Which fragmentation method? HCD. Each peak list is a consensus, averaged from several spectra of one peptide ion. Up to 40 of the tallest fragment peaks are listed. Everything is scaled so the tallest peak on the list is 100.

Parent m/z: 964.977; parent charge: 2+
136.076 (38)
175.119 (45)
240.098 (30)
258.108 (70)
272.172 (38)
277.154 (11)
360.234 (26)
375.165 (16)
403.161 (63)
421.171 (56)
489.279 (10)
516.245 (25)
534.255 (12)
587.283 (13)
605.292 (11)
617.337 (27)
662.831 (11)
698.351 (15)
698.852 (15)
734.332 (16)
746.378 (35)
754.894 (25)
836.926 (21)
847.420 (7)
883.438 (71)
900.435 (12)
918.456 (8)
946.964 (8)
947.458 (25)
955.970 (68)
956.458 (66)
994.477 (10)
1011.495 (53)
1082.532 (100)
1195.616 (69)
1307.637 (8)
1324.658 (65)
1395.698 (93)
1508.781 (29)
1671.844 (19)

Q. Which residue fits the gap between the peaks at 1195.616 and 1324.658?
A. Observed difference: 129.042. Matching residue: glutamate (E). Residue mass: 129.043.

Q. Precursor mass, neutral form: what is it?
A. A neutral mass of 1927.939 Da follows from (m/z − 1.00728) × 2.

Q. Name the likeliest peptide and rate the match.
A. {"EQYLAELAQHEQEGKR": 0.99}

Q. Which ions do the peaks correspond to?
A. 136.076 immonium Y, 175.119 y1, 240.098 b2-H2O, 258.108 b2, 277.154 int(YL), 360.234 y3, 403.161 b3-H2O, 421.171 b3, 489.279 y4, 516.245 b4-H2O, 534.255 b4, 587.283 b5-H2O, 605.292 b5, 617.337 y5, 662.831 y11^2, 698.351 y12^2, 698.852 y12^2 M+1, 734.332 b6, 746.378 y6, 754.894 y13^2, 847.420 b7, 883.438 y7, 918.456 b8, 955.970 parent-H2O^2, 956.458 parent-NH3^2, 994.477 y8-NH3, 1011.495 y8, 1082.532 y9, 1195.616 y10, 1307.637 y11-NH3, 1324.658 y11, 1395.698 y12, 1508.781 y13, 1671.844 y14

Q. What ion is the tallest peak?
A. The annotation at m/z 1082.532 is y9, which stands for the last 9 residues (AQHEQEGKR), charge 1+.

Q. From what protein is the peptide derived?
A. Uncharacterized protein YeaO (yeaO, P76243), residues 66 to 81.

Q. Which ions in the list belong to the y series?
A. y1, y3, y4, y5, y6, y7, y8, y9, y10, y11, y12, y13 and y14.